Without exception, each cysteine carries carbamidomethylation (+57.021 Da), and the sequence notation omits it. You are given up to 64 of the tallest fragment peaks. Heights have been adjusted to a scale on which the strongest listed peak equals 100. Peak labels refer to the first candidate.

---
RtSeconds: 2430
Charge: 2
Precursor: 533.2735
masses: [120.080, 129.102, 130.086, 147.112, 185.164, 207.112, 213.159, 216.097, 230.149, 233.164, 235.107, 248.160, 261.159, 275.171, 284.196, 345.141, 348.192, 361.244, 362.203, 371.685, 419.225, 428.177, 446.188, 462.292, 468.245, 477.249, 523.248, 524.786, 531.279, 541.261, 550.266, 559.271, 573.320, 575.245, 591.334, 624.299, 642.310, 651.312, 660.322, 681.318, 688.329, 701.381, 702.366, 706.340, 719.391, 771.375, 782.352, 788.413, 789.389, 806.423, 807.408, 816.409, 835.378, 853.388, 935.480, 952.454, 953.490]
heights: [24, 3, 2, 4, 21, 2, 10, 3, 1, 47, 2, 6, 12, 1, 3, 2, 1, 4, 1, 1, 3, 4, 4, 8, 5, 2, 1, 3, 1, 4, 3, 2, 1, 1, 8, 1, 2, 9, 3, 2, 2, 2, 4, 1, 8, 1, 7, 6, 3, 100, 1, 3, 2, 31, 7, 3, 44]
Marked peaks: 147.112: y1; 275.171: y3; 362.203: y4; 419.225: y5; 550.266: y6; 651.312: y7; 782.352: y8; 853.388: y9; 952.454: y10; 213.159: b2; 284.196: b3; 129.102: y1-H2O; 130.086: y1-NH3; 835.378: y9-H2O; 185.164: a2; 216.097: internal SGA
Possible identities:
1) LVAMTMGSGAK (99%)
Mods: none | Calculated monoisotopic mass: 1064.5358 Da | Precursor error: -3.2 ppm | Matched intensity: 24% | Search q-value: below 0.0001 | Source protein: Transmembrane protein 98 (TMEM98, Q9Y2Y6)
Probable second peptide in the scan: IFSQETLTK (2+), giving 248.160: y2; 261.159: b2; 348.192: b3; 361.244: y3; 462.292: y4; 591.334: y5; 706.340: b6; 719.391: y6; 806.423: y7; 953.490: y8

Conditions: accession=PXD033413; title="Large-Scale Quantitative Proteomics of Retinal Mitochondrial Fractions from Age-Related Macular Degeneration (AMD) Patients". The sample was sourced from Homo sapiens. Sample details: material: retinal pigment epithelium, organelle-enriched fraction; clinical group: early AMD (Minnesota Grading System stage 2). The proteins were cleaved with trypsin. Instrument for these spectra: Orbitrap Fusion Lumos.